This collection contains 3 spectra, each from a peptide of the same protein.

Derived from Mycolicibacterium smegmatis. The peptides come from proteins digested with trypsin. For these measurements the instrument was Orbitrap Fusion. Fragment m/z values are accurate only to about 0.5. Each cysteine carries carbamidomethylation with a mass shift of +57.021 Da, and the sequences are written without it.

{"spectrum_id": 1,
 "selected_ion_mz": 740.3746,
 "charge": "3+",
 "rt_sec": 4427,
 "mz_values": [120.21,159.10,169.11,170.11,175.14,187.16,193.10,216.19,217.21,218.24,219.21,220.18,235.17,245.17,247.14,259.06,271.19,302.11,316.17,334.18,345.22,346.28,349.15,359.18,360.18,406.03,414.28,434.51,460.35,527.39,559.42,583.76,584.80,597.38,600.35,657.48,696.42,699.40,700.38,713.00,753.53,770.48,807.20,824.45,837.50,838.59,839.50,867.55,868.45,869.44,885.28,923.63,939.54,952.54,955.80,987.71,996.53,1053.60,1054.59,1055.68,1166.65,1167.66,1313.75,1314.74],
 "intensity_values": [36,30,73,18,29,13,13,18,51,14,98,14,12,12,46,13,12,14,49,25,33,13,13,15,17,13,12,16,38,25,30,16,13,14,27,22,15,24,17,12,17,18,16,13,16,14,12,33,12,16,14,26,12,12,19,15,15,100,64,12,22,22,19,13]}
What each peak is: 175.14 y1 +R, 359.18 y3 +AL, 460.35 y4 +T, 559.42 y5 +V, 696.42 y6 +H, 753.53 y7 +G, 867.55 y8 +N, 434.51 y8++, 996.53 y9 +E, 1053.60 y10 +G, 527.39 y10++, 1313.75 y12 +FI, 657.48 y12++, 247.14 b2 +VF, 334.18 b3 +S, 217.21 b4++ +V, 271.19 y2-NH3, 713.00 y13-H2O++, 316.17 b3-H2O, 219.21 a2, 583.76 b10++ or y11++, 1166.65 y11 or b10, 120.21 F immonium, 868.45 y8 iso1, 1054.59 y10 iso1, 1314.74 y12 iso1
Proposed sequence: VFSVNTEEFIGENGHVTALR, 99%

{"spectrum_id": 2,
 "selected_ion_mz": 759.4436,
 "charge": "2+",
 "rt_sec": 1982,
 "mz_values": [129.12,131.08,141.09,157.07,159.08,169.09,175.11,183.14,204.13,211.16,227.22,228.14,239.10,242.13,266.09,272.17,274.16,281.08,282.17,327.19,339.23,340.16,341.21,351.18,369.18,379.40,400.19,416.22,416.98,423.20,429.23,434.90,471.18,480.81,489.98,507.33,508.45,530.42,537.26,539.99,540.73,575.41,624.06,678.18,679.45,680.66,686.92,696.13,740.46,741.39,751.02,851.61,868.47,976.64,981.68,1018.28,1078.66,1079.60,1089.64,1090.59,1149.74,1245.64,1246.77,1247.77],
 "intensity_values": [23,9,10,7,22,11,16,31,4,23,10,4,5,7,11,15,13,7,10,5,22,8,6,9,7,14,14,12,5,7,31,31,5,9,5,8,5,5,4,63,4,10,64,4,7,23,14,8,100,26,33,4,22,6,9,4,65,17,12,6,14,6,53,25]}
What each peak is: 175.11 y1 +R, 400.19 y3 +PQ, 471.18 y4 +A, 740.46 y7 +PTA, 868.47 y8 +K, 434.90 y8++, 981.68 y9 +I, 1078.66 y10 +P, 539.99 y10++, 1149.74 y11 +A, 575.41 y11++, 1246.77 y12 +P, 624.06 y12++, 680.66 y13++ +L, 159.08 b2 +SA, 272.17 b3 +L, 369.18 b4 +P, 537.26 b6 +AP, 976.64 b10, 157.07 y1-H2O, 851.61 y8-NH3, 141.09 b2-H2O, 351.18 b4-H2O, 423.20 b5-NH3, 131.08 a2, 741.39 y7 iso1, 1079.60 y10 iso1, 1247.77 y12 iso1
Proposed sequence: SALPAPIKPTAAPQR, 99%

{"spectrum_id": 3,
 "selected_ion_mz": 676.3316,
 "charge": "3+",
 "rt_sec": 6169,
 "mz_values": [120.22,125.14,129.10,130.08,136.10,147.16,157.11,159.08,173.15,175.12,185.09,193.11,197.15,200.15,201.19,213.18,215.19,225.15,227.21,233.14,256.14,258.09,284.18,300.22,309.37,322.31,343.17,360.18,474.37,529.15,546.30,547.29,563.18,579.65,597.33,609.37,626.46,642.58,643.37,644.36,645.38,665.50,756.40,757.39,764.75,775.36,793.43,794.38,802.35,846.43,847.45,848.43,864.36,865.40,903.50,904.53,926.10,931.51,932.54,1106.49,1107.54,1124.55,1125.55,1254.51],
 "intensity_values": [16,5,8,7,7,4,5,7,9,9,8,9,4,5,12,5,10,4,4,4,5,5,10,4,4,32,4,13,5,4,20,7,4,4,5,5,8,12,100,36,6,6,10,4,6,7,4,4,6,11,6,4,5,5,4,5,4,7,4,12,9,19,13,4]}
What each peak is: 175.12 y1 +R, 360.18 y3 +AN, 546.30 y4 +W, 643.37 y5 +P, 322.31 y5++, 756.40 y6 +L, 903.50 y7 +F, 793.43 b7, 864.36 b8 +A, 1124.55 b10 +ME, 157.11 y1-H2O, 343.17 y3-NH3, 225.15 b2-H2O, 775.36 b7-H2O, 846.43 b8-H2O, 1106.49 b10-H2O, 1254.51 b11-NH3, 215.19 a2, 120.22 F immonium, 159.08 W immonium, 547.29 y4 iso1, 644.36 y5 iso1, 757.39 y6 iso1, 1107.54 b10-H2O iso1, 1125.55 b10 iso1
Proposed sequence: ELDGIHQAMEFLPWANR, 99%

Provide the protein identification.
Glutamate synthase, small subunit (MSMEG_6458, A0R683).

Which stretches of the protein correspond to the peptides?
ELDGIHQAMEFLPWANR (251-267), VFSVNTEEFIGENGHVTALR (353-372), SALPAPIKPTAAPQR (474-488).

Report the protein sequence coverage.
11% of the protein: 52 of 488 residues.